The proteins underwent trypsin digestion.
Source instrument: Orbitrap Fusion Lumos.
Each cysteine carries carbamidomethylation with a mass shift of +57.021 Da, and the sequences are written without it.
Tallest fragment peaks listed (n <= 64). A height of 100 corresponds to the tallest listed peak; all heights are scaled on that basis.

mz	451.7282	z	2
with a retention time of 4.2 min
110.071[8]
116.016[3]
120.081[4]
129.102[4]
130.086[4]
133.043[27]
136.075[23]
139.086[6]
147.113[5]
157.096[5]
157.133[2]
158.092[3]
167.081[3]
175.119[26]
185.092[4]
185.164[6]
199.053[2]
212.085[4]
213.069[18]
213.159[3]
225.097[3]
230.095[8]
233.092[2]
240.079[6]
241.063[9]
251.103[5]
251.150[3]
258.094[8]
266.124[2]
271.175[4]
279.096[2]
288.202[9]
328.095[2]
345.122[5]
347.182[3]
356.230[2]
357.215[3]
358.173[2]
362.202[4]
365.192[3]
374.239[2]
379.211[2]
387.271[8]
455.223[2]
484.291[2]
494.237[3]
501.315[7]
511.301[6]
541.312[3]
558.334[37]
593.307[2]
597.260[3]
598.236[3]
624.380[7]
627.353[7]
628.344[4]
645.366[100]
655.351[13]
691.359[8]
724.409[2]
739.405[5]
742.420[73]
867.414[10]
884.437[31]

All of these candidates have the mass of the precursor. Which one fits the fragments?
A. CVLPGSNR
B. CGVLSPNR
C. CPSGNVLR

(C)
b and y ion matches: 2 for A, 2 for B and 8 for C.

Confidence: almost certain, 99%
What each peak is: 645.366 (y6) | 742.420 (y7) | 558.334 (y5) | 133.043 (a1) | 175.119 (y1) | 288.202 (y2) | 387.271 (y3) | 230.095 (a2) | 501.315 (y4) | 627.353 (y6-H2O) | 185.164 (int. VL-CO) | 240.079 (b2-H2O) | 157.096 (int. PS-CO) | 345.122 (b3) | 628.344 (y6-NH3) | 271.175 (y2-NH3) | 185.092 (int. PS) | 158.092 (y1-NH3) | 541.312 (y5-NH3) | 213.159 (int. VL) | 167.081 (int. PS-H2O) | 484.291 (y4-NH3) | 455.223 (int. PSGNV) | 358.173 (int. SGNV) | 724.409 (y7-H2O)